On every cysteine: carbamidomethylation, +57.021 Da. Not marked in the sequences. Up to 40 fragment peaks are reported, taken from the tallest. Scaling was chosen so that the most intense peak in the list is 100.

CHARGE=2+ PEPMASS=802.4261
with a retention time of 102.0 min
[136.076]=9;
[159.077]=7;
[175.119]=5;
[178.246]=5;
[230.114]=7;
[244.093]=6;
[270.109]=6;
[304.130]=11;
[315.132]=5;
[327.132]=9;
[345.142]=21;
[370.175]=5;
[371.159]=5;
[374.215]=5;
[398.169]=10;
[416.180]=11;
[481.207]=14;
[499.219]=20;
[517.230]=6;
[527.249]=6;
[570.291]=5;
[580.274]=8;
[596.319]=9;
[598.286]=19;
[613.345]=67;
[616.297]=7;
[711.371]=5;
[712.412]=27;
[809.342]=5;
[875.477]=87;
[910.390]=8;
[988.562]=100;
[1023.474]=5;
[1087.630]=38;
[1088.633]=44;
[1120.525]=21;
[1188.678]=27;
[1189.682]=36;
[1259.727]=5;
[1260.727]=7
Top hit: TGADATVIYVPAAGAAR, probability 99%
Elemental formula: C70H114N20O23 | Monoisotopic mass: 1602.8366 Da | Mass error: +0.7 ppm | Protein's organism: Caenorhabditis elegans | Residues whose order the peaks leave open: T1-G2, P11-A13, G14-A16
Explained peaks:
[136.076]=9 "immonium Y";
[159.077]=7 "b2";
[175.119]=5 "y1";
[178.246]=5 "?";
[230.114]=7 "b3";
[244.093]=6 "GAD internal";
[270.109]=6 "?";
[304.130]=11 "?";
[315.132]=5 "GADA internal";
[327.132]=9 "b4-H2O";
[345.142]=21 "b4";
[370.175]=5 "?";
[371.159]=5 "?";
[374.215]=5 "y4";
[398.169]=10 "b5-H2O";
[416.180]=11 "b5";
[481.207]=14 "?";
[499.219]=20 "b6-H2O";
[517.230]=6 "b6";
[527.249]=6 "?";
[570.291]=5 "?";
[580.274]=8 "?";
[596.319]=9 "y7-NH3";
[598.286]=19 "b7-H2O";
[613.345]=67 "y7";
[616.297]=7 "b7";
[711.371]=5 "b8-H2O";
[712.412]=27 "y8";
[809.342]=5 "?";
[875.477]=87 "y9";
[910.390]=8 "?";
[988.562]=100 "y10";
[1023.474]=5 "?";
[1087.630]=38 "y11";
[1088.633]=44 "y11 13C";
[1120.525]=21 "?";
[1188.678]=27 "y12";
[1189.682]=36 "y12 13C";
[1259.727]=5 "y13";
[1260.727]=7 "y13 13C"

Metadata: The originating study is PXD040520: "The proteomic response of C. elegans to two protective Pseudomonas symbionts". The material is from Caenorhabditis elegans. Experimental condition: material: whole body; genotype: wild type; treatment: Pseudomonas lurida MYb11; time: 12 h post L4 (young adult); medium: peptone-free medium plates. The protein sample was treated with trypsin for digestion. Instrument: Orbitrap Fusion Lumos, HCD.